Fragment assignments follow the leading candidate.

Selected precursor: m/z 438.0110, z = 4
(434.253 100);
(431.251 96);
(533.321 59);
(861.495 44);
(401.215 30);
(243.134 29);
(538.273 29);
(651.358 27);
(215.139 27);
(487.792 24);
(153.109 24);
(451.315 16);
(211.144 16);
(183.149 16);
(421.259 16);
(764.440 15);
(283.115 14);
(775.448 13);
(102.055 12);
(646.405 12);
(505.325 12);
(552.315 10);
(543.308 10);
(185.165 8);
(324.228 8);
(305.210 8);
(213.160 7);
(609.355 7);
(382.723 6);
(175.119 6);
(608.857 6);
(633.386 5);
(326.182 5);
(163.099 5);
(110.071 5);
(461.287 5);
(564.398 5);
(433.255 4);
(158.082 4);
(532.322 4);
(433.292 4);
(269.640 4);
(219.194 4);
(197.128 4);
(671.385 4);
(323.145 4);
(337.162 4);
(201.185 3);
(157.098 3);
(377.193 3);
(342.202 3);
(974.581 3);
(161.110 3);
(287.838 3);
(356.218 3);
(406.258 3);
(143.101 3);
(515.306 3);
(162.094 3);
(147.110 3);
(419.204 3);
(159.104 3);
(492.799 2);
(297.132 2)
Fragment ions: 175.119: y1 +R; 401.215: y3 +PE; 538.273: y4 +H; 269.640: y4²⁺; 651.358: y5 +L; 326.182: y5²⁺; 764.440: y6 +L; 382.723: y6²⁺; 861.495: y7 +P; 431.251: y7²⁺; 287.838: y7³⁺; 974.581: y8 +L; 487.792: y8²⁺; 552.315: y9²⁺ +E; 608.857: y10²⁺ +L; 434.253: b1 +[iTRAQ8plex]-E; 533.321: b2 +V; 646.405: b3 +L; 775.448: b4 +E; 543.308: y9-H2O²⁺; 515.306: b2-H2O; 406.258: a1; 505.325: a2; 183.149: internal LP-CO; 185.165: internal VL-CO; 211.144: internal LP; 213.160: internal VL; 215.139: internal LE-CO; 243.134: internal LE; 324.228: internal LPL; 342.202: internal VLE; 356.218: internal LEL; 461.287: internal PLLH; 102.055: immonium E; 110.071: immonium H; 305.210: whole tag; 609.355: y10²⁺ iso1
Best candidate: [iTRAQ8plex]-EVLELPLLHPER
Probability: 0.99
Backbone bonds with an ion: 10 of 11 | Organism: Phaeodactylum tricornutum | Observed mass: 1748.015 Da | Order not fixed by the main ion series: P10-E11

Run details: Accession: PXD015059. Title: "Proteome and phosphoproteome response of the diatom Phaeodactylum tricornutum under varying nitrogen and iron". Material from Phaeodactylum tricornutum was analysed. Sample details: material: cells. The peptides come from proteins digested with trypsin. Mass spectrometer: LTQ Orbitrap Velos.